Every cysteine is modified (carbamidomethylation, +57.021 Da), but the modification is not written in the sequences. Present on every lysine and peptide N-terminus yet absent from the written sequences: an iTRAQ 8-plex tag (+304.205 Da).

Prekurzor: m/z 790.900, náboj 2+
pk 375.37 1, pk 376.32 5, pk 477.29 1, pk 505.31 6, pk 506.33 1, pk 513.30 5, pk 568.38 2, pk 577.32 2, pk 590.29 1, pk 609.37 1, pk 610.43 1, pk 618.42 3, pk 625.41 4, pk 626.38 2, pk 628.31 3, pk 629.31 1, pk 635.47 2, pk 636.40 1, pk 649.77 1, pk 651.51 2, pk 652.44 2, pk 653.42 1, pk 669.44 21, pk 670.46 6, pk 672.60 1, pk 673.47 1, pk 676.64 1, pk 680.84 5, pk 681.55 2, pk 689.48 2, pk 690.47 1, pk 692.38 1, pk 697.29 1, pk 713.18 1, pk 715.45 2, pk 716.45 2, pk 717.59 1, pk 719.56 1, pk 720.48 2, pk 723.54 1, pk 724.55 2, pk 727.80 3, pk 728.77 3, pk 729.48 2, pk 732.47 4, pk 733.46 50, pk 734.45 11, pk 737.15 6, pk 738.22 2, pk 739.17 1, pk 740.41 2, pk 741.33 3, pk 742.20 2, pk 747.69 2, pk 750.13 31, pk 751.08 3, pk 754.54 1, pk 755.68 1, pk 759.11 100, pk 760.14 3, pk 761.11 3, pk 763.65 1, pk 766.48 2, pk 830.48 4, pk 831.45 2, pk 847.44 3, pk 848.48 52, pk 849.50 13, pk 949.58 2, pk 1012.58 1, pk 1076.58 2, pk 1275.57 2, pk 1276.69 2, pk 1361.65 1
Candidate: AELDDTPM(ox)RGR
P(correct): 0.99
PTMs: oxidation on M8
Molecular formula: C57[13C]7H109N20[15N]O23S
Monoisotopic mass: 1579.7931 Da
Backbone bonds with an ion: 4 of 10
Neutral mass: 1579.785 Da
Order not shown by the fragments: D5-R11
Marked peaks: 848.48 [y7] | 733.46 [y6 or b4] | 849.50 [y7 iso1] | 505.31 [b2] | 376.32 [b1] | 618.42 [b3] | 506.33 [b2 iso1]

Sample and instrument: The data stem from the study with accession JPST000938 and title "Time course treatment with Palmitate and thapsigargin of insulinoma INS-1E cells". Origin (species): Rattus rattus. Sample conditions: material: INS-1E insulinoma cells; strain: INS-1E. Digestion enzyme: trypsin. Instrument: LTQ Orbitrap Velos, CID. Fragment tolerance: 0.5 m/z.